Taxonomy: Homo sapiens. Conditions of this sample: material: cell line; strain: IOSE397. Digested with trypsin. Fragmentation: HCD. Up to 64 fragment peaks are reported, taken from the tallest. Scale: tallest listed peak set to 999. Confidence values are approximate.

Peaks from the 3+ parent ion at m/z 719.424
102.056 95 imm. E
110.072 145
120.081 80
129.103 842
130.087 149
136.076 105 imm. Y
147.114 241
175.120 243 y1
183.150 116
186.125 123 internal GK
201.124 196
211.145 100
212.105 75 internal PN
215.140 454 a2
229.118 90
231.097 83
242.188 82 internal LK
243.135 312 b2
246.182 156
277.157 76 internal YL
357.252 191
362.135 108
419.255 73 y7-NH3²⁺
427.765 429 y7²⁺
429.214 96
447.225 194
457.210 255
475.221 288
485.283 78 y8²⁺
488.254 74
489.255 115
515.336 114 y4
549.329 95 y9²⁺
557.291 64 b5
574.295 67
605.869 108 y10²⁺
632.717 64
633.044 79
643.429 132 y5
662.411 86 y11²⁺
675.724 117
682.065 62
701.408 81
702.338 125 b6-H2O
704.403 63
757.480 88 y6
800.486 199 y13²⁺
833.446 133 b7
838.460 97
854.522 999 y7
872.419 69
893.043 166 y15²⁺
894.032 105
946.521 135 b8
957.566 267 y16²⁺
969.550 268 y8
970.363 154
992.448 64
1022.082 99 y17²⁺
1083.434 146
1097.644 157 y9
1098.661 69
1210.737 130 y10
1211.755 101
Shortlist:
1. LEEGKYLILKDPNKQVIR - 99%
Mods: none
Chemical formula: C98H166N26O28
Explained intensity: 53%
Bonds covered: 13 of 17
Organism: Homo sapiens
Measured neutral mass: 2155.250 Da